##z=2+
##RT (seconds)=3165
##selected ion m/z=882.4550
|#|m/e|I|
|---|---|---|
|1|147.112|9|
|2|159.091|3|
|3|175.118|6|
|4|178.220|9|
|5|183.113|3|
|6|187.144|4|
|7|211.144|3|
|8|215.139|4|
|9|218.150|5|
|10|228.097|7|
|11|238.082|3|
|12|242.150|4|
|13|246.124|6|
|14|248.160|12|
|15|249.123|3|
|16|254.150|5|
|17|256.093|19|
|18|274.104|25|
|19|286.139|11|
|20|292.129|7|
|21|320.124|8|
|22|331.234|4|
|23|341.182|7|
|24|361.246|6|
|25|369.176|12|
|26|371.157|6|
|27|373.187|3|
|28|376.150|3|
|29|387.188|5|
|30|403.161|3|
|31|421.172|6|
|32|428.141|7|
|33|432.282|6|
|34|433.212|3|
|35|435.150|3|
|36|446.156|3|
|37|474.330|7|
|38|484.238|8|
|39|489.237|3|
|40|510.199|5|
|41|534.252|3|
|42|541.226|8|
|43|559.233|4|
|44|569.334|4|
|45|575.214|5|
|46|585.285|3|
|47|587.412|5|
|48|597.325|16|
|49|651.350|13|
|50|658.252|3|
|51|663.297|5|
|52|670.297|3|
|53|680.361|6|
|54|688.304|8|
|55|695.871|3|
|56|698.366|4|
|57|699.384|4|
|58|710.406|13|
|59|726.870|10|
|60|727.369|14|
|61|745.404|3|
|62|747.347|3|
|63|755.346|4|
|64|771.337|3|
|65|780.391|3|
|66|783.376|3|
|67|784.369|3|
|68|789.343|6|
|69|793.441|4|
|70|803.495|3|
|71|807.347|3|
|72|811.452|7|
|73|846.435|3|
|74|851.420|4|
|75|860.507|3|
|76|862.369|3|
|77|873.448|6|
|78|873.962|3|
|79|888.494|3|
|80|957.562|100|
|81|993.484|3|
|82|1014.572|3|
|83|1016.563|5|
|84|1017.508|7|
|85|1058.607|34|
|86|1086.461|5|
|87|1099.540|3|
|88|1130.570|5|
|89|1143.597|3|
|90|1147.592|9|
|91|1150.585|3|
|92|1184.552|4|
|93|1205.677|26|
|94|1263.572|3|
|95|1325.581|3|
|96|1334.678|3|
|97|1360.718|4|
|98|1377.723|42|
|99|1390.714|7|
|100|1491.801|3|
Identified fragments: y1 = 147.112 | internal TI-CO = 187.144 | internal TI = 215.139 | y2 = 248.160 | internal FT = 249.123 | b3-H2O = 256.093 | b3 = 274.104 | internal ID(cam) = 286.139 | internal D(cam)F-CO = 292.129 | internal D(cam)F = 320.124 | y3 = 361.246 | b4-H2O = 369.176 | internal PGSE = 371.157 | b4 = 387.188 | internal D(cam)FT-H2O = 403.161 | internal D(cam)FT = 421.172 | y4 = 474.330 | internal PGSEL = 484.238 | internal TID(cam)F = 534.252 | b5-H2O = 541.226 | b5 = 559.233 | y5 = 587.412 | internal PGSELL = 597.325 | y12-H2O^2 = 680.361 | b7-H2O = 789.343 | y7 = 803.495 | b7 = 807.347 | y8 = 860.507 | parent-H2O^2 = 873.448 | y9 = 957.562 | y10 = 1058.607 | y11 = 1205.677 | y12 = 1377.723
Call: DGTID(cam)FTPGSELLITK
Match confidence: 0.90
Mods: carbamidomethylation on D5
Chemical formula: C78H126N18O28
Calculated monoisotopic mass: 1762.8989 Da
Precursor mass error: -2.0 ppm
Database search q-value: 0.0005
Protein: Unconventional myosin-Ic (MYO1C, O00159)
Organism: Homo sapiens
Precursor neutral mass: 1762.895 Da

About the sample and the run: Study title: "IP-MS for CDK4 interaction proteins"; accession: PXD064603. Derived from Homo sapiens. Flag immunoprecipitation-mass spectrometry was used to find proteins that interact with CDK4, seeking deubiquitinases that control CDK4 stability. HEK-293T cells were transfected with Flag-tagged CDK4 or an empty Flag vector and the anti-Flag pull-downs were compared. Protease used: trypsin. Recorded with HCD fragmentation (instrument: Orbitrap Fusion Lumos).